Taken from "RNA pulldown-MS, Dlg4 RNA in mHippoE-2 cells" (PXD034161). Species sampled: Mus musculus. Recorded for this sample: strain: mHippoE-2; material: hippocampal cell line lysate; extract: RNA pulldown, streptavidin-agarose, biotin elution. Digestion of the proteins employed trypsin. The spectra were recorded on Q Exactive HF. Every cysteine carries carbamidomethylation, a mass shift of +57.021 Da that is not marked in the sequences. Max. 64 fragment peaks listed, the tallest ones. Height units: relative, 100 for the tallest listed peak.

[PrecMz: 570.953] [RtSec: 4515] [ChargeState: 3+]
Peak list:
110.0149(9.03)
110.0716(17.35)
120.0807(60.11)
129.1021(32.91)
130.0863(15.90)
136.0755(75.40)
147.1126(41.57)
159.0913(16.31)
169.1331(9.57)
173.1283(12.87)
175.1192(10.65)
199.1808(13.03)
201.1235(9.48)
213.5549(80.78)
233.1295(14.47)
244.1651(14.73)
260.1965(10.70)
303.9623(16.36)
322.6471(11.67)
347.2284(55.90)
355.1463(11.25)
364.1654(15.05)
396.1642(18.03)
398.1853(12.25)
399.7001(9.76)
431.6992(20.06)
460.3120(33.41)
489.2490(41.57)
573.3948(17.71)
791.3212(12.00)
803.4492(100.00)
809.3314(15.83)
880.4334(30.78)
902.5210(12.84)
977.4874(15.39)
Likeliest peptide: M(ox)LHYM(ox)TVDDLLSLK
How sure: secure, 99%
Mods: oxidation on M1 and oxidation on M5
Chemical formula: C75H123N17O24S2
Monoisotopic mass: 1709.8368 Da
Share of listed intensity explained: 57%
Bonds covered: 8 of 13
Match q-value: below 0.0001
Neutral mass: 1709.837 Da
Stretches of unproven order: M1-H3, Y4-T6
Fragment annotation:
110.0716  imm H
129.1021  y1-H2O
130.0863  y1-NH3
136.0755  imm Y
147.1126  y1
173.1283  internal TV-CO
201.1235  internal TV
233.1295  a2
260.1965  y2
347.2284  y3
396.1642  b6-H2O++
398.1853  b3
460.3120  y4
573.3948  y5
791.3212  b6-H2O
803.4492  y7
809.3314  b6
902.5210  y8